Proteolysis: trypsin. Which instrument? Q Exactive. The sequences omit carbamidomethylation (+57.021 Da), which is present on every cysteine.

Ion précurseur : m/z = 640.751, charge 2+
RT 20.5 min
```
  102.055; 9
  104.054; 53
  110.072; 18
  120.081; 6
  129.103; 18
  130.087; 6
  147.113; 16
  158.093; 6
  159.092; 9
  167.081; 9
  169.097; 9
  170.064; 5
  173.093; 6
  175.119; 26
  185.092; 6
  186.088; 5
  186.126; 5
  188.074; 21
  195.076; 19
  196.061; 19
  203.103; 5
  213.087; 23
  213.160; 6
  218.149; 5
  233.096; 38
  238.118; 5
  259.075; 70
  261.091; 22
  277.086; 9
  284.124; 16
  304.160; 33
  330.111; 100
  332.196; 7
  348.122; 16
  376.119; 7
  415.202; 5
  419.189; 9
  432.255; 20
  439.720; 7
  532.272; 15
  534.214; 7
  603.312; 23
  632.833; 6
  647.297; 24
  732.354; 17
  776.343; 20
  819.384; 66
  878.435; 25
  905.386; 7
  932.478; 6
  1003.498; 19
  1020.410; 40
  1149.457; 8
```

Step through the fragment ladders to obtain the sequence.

Neutral precursor mass: 1279.487 Da, from m/z 640.751 at charge 2+.

Starting from water plus a proton (19.018), the y series reads from the C-terminus:
y1 175.119: +156.101 = R
y2 304.160: +129.041 = E
y3 419.189: +115.029 = D
y4 534.214: +115.025 = D
y5 647.297: +113.083 = L/I
y6 776.343: +129.046 = E
y7 905.386: +129.043 = E
y8 1020.410: +115.024 = D
y9 1149.457: +129.047 = E
Taking the last y ion from MH+ leaves 131.04 = M

From a start of one proton (1.007), the b ions read from the N-terminal end:
b2 261.091: +260.084 = a gap that fits E + M (order open)
b3 376.119: +115.028 = D

Matched to MEDEELDDER, 1279.487 Da calc. Note that the steps do not separate L from I.

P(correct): 99%
What each peak is:
| m/z | ion |
|---|---|
| 175.12 | y1 +R |
| 304.16 | y2 +E |
| 419.19 | y3 +D |
| 534.21 | y4 +D |
| 647.30 | y5 +L |
| 776.34 | y6 +E |
| 905.39 | y7 +E |
| 1020.41 | y8 +D |
| 1149.46 | y9 +E |
| 261.09 | b2 +ME |
| 376.12 | b3 +D |
| 158.09 | y1-NH3 |
| 233.10 | a2 |
| 348.12 | a3 |
| 102.06 | Imm-E |
| 104.05 | Imm-M |